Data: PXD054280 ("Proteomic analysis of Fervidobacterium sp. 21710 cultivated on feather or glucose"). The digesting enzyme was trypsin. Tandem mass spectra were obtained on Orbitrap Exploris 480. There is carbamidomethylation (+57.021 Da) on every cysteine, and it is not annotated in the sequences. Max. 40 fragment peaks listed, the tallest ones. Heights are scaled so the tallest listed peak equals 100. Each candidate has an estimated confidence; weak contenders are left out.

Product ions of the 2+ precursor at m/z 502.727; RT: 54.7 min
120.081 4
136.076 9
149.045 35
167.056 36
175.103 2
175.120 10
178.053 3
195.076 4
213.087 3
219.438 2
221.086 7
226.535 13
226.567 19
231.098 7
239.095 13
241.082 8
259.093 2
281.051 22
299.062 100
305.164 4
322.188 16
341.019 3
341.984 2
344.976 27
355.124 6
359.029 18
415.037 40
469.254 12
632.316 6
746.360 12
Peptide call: EENYFFR
Match confidence: 99%
Other contenders: -
Monoisotopic mass: 1003.4399 Da
Backbone bonds with an ion: 5 of 6
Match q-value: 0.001
Measured neutral mass: 1003.439 Da
Residues whose order the peaks leave open: none
Matched peaks:
120.08	imm F
136.08	imm Y
175.12	y1
231.10	a2
241.08	b2-H2O
259.09	b2
305.16	y2-NH3
322.19	y2
355.12	b3-H2O
469.25	y3
632.32	y4
746.36	y5